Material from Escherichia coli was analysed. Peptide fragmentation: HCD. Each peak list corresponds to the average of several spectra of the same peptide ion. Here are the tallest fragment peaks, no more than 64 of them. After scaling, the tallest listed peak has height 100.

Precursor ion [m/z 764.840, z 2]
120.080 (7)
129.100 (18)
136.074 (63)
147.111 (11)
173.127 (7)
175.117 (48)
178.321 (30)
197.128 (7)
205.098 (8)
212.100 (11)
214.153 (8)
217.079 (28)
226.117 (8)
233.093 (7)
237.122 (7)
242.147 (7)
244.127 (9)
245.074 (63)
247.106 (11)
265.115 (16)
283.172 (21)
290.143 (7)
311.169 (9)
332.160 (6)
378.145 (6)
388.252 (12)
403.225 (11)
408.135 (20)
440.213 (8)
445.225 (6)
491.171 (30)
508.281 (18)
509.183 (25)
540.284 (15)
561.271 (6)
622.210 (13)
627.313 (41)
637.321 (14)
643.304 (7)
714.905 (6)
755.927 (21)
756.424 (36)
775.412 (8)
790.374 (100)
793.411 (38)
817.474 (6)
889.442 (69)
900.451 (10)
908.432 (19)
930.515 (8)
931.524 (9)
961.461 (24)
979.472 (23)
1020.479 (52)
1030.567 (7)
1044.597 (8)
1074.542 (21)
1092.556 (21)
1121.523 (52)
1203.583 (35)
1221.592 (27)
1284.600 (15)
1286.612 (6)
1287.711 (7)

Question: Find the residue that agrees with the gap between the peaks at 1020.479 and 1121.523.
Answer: A gap of 101.044 fits threonine (T), residue mass 101.048.

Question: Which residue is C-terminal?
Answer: Arginine (R)

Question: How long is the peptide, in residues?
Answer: The peptide has 12 residues.

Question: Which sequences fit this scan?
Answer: DEYTMVYSHIDR (high, 99%)

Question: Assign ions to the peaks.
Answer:
- imm. Y, 136.074
- y1, 175.117
- TM-28 internal, 205.098
- a2, 217.079
- TM internal, 233.093
- YT-28 internal, 237.122
- b2, 245.074
- YT-18 internal, 247.106
- YT internal, 265.115
- y2, 290.143
- TMV internal, 332.160
- y3, 403.225
- b3, 408.135
- y7(2+), 445.225
- b4-18, 491.171
- b4, 509.183
- y4, 540.284
- y9(2+), 561.271
- b5-18, 622.210
- y5, 627.313
- y6, 790.374
- y7, 889.442
- y8, 1020.479
- y9, 1121.523
- y10, 1284.600

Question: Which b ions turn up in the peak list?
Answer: b2, b3 and b4.

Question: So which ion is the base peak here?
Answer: Peak m/z 790.374 -> y6: the last 6 residues (YSHIDR), charge 1+.

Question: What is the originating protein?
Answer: 4-deoxy-L-threo-5-hexosulose-uronate ketol-isomerase (kduI, Q46938), residues 33 to 44.